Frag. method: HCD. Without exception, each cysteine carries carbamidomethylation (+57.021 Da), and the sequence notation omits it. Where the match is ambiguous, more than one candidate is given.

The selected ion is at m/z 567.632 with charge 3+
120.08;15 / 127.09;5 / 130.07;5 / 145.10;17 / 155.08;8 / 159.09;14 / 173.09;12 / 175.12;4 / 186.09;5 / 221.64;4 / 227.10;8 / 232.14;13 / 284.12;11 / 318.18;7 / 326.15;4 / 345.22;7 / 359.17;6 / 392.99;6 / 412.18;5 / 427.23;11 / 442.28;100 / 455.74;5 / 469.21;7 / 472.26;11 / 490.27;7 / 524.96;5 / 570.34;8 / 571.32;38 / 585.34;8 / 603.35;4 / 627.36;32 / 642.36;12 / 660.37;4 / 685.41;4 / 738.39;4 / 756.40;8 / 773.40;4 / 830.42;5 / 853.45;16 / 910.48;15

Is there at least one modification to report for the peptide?
The answer is no.

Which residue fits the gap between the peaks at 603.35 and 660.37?
The observed gap, 57.02, agrees with the residue mass of glycine (G), 57.02.

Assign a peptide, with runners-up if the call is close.
TAFGLLGMGPEGQPLGR (99%)

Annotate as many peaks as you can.
175.12 → y1
232.14 → y2
345.22 → y3
442.28 → y4
221.64 → y4(2+)
570.34 → y5
627.36 → y6
756.40 → y7
853.45 → y8
427.23 → y8(2+)
910.48 → y9
455.74 → y9(2+)
173.09 → b2
490.27 → b5
603.35 → b6
660.37 → b7
738.39 → y7-18
155.08 → b2-18
359.17 → b4-18
472.26 → b5-18
585.34 → b6-18
642.36 → b7-18
773.40 → b8-18
830.42 → b9-18
145.10 → a2
186.09 → int GQ
227.10 → int PE
284.12 → int GPE
318.18 → int FGL
412.18 → int PEGQ
120.08 → imm F

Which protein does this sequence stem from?
Major vault protein (MVP, Q14764), residues 844 to 860.

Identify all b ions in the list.
b2, b5, b6 and b7.

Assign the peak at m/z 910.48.
Ion y9 is the peak at m/z 910.48: the last 9 residues (GPEGQPLGR), charge 1+.